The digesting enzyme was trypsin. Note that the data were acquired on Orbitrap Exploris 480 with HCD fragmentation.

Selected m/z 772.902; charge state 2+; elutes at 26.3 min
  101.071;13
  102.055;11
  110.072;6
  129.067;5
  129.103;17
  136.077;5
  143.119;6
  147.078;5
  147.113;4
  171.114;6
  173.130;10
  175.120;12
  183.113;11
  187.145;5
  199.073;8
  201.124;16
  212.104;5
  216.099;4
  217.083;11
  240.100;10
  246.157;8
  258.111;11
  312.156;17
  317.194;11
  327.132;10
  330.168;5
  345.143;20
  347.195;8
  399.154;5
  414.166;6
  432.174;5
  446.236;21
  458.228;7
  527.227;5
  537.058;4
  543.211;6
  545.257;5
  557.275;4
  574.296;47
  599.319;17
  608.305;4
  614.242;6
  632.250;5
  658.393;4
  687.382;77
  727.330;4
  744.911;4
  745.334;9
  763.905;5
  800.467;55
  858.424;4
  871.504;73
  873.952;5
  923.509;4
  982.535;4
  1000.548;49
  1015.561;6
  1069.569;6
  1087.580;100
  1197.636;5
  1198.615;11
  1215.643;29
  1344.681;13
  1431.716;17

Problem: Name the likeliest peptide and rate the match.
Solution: {"ISEQSEALLQEAAR": "very high, 99%"}

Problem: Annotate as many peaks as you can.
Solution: [(101.071, "immonium Q"), (102.055, "immonium E"), (173.130, "a2"), (175.120, "y1"), (183.113, "b2-H2O"), (199.073, "internal SE-H2O"), (201.124, "b2"), (216.099, "internal QS"), (217.083, "internal SE"), (240.100, "internal EQ-H2O"), (246.157, "y2"), (258.111, "internal EQ"), (312.156, "b3-H2O"), (317.194, "y3"), (327.132, "internal SEQ-H2O"), (330.168, "b3"), (345.143, "internal SEQ"), (432.174, "internal SEQS"), (446.236, "y4"), (458.228, "b4"), (545.257, "b5"), (557.275, "y5-NH3"), (574.296, "y5"), (599.319, "y11-H2O++"), (687.382, "y6"), (727.330, "b7-H2O"), (745.334, "b7"), (763.905, "p-H2O++"), (800.467, "y7"), (858.424, "b8"), (871.504, "y8"), (982.535, "y9-H2O"), (1000.548, "y9"), (1069.569, "y10-H2O"), (1087.580, "y10"), (1197.636, "y11-H2O"), (1198.615, "y11-NH3"), (1215.643, "y11"), (1344.681, "y12"), (1431.716, "y13")]

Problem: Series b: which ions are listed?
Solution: b2, b3, b4, b5, b7 and b8.

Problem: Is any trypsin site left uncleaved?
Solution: There are none.

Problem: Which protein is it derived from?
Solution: Clp protease ClpC (C3Y92_06035, A0A4P6HI48, Solidesulfovibrio carbinolicus), residues 112 to 125.